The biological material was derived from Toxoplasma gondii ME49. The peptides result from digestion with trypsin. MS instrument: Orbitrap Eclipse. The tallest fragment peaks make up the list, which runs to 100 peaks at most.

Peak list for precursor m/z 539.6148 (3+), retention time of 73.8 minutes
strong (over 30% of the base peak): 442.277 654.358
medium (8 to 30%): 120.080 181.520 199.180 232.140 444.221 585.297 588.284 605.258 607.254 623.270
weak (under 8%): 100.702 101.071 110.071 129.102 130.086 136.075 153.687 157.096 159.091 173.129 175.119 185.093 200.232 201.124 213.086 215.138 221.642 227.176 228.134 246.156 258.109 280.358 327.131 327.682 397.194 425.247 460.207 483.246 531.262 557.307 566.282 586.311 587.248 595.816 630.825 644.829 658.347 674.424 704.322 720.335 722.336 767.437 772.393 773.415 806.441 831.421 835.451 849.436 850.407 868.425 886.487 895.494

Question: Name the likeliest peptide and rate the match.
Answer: TTGEAYVQLPDPGLR [0.99]

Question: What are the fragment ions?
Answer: y(1) (175.12), y(4) (442.28), y(4)^2 (221.64), y(5) (557.31), y(6) (654.36), y(6)^2 (327.68), y(7) (767.44), y(8) (895.49), b(5) (460.21), b(6) (623.27), b(7) (722.34), b(8) (850.41), y(4)-17 (425.25), b(2)-18 (185.09), b(6)-18 (605.26), b(7)-18 (704.32), internal-PD (213.09), internal-VQ (228.13), internal-GEA (258.11), Imm-Q (101.07), Imm-Y (136.08)

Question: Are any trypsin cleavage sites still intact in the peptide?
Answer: The peptide contains none.

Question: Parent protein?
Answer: RNA recognition motif-containing protein (TGME49_236540, S8EZK4), residues 93 to 107.

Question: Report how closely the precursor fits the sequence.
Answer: Theoretical m/z 539.6141; mass error +1.2 ppm.